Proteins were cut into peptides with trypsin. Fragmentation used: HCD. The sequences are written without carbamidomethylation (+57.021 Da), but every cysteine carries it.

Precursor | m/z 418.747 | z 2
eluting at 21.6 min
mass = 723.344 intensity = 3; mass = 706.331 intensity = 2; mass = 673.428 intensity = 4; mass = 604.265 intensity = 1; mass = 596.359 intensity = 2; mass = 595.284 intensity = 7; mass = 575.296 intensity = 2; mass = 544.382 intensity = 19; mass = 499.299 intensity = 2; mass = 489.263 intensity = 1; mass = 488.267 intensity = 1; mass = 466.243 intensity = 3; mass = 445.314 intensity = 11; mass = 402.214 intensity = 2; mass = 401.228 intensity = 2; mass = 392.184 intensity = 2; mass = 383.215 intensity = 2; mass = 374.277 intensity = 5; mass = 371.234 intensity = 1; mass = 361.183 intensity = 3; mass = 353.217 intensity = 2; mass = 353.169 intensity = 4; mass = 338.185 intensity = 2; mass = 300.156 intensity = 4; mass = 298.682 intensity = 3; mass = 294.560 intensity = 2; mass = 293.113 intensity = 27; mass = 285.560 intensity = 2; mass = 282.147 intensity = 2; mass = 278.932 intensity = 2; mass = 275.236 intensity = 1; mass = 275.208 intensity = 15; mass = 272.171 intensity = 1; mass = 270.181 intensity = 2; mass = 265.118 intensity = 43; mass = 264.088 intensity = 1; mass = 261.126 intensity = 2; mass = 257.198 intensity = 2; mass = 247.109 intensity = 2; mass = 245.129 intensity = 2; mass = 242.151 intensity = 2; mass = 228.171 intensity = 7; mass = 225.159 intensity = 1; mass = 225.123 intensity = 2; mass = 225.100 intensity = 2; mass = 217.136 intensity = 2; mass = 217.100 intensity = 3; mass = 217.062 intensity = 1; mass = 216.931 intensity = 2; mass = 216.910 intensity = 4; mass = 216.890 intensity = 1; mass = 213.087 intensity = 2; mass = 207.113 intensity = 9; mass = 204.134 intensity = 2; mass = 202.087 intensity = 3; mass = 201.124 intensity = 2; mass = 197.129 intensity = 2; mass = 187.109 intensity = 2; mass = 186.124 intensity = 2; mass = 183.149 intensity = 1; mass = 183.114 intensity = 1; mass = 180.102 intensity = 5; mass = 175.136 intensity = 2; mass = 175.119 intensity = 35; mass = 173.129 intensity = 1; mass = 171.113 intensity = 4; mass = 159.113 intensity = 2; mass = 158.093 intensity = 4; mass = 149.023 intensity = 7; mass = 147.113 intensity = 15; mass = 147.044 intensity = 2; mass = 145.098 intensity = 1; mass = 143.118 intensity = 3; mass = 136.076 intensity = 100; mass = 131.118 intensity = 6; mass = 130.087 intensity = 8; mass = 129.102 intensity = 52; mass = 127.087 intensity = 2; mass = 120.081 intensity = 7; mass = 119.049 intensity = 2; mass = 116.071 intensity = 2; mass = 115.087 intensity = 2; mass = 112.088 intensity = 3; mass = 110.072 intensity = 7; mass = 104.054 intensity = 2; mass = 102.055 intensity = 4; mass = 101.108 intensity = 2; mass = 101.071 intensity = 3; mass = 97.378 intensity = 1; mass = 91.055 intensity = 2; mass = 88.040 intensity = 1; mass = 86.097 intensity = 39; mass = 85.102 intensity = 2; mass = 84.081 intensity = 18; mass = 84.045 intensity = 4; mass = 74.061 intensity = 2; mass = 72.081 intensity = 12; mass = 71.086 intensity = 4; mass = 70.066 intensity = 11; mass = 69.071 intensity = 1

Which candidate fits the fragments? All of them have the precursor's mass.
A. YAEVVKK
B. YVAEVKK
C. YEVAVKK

(C)
Matches (b and y ions) = 4 for A, 4 for B and 8 for C.

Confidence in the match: very high, 99%
Fragment assignments:
72.081: immonium V
84.045: immonium E-H2O
84.081: immonium K-NH3
101.108: immonium K
102.055: immonium E
129.102: y1-H2O
130.087: y1-NH3
136.076: immonium Y
143.118: int(VA-CO)
147.113: y1
171.113: int(VA)
228.171: int(VK)
257.198: y2-H2O
265.118: a2
270.181: int(VAV)
275.208: y2
282.147: int(EVA-H2O)
293.113: b2
300.156: int(EVA)
374.277: y3
392.184: b3
445.314: y4
544.382: y5
673.428: y6